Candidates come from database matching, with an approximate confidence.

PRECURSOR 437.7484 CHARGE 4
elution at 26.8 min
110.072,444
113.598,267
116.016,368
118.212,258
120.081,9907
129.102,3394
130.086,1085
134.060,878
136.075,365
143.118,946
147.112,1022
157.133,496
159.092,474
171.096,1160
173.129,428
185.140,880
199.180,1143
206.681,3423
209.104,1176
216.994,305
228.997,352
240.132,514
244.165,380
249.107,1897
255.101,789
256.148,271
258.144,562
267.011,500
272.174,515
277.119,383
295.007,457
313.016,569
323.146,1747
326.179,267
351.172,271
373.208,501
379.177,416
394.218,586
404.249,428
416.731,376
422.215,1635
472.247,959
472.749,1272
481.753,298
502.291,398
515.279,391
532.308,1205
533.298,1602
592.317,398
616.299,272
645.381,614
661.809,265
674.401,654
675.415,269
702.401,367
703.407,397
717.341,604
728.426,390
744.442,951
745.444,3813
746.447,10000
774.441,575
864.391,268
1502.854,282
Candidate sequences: {"AHNVVALVVKTENPEK": "99%"}
Modifications: none
Monoisotopic mass: 1746.9628 Da
Intensity explained: 22%
Cleavages seen: 9 of 15
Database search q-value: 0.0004
Measured neutral mass: 1746.964 Da
Residues the ladder does not order: A1-H2, V5-A6, L7-V8, V9-K10, E12-N13, P14-E15
Fragment annotation: y1 at 147.11; y3 at 373.21; y5 at 616.30; y6 at 717.34; y8++ at 472.75; b2 at 209.10; b3 at 323.15; b4 at 422.22; b6 at 592.32; y1-H2O at 129.10; y1-NH3 at 130.09; y2-H2O at 258.14; a4 at 394.22; imm. H at 110.07

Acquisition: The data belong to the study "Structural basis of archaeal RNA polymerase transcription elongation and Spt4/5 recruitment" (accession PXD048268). Sample species: Pyrococcus furiosus. The sample: material: His-tag affinity eluate from cell lysate; genotype: His-tagged rpoD (RNA polymerase subunit D); treatment: pulldown bait: His-tagged RNA polymerase; time: 12 hours growth; medium: half-strength SME with yeast extract, peptone, pyruvate; setting: 95 °C, anaerobic. The enzyme used for digestion was trypsin. Instrument for these spectra: Q Exactive HF.